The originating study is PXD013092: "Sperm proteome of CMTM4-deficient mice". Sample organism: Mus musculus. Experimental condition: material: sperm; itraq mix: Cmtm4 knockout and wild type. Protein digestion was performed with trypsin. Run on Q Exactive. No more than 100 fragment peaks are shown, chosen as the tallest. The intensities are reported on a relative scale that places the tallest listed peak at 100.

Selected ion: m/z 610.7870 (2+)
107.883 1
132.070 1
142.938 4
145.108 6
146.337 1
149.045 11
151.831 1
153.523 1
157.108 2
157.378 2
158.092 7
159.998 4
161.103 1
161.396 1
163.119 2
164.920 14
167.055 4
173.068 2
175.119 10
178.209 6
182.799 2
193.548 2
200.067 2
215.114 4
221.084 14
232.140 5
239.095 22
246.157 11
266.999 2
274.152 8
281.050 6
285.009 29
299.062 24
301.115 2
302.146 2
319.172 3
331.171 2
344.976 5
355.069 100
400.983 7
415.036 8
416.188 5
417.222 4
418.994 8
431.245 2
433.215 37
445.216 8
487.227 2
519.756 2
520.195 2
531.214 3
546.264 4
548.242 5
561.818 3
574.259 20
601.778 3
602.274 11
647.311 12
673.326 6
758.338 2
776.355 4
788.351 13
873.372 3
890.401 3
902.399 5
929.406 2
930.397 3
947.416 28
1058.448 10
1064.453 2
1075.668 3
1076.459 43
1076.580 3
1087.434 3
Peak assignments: 175.119 y1+ +R | 232.140 y2+ +G | 319.172 y3+ +S | 433.215 y4+ +N | 548.242 y5+ +D | 647.311 y6+ +V | 776.355 y7+ +E | 890.401 y8+ +N | 947.416 y9+ +G | 274.152 b1+ +(itraq4)-E | 331.171 b2+ +G | 445.216 b3+ +N | 574.259 b4+ +E | 673.326 b5+ +V | 788.351 b6+ +D | 902.399 b7+ +N | 157.108 y1-H2O+ | 158.092 y1-NH3+ | 215.114 y2-NH3+ | 302.146 y3-NH3+ | 416.188 y4-NH3+ | 531.214 y5-NH3+ | 758.338 y7-H2O+ | 873.372 y8-NH3+ | 929.406 y9-H2O+ | 930.397 y9-NH3+ | 246.157 a1+ | 417.222 a3+ | 546.264 a4+ | 601.778 precursor-H2O++ | 602.274 precursor-NH3++ | 301.115 internal GNE | 145.108 intact tag
Suggested sequence: (itraq4)-EGNEVDNSGR
Confidence: 0.99
Monoisotopic mass: 1219.5551 Da
Mass error: +3.6 ppm
Matched intensity: 40%
Bond coverage: 9 of 9
Protein's organism: Mus musculus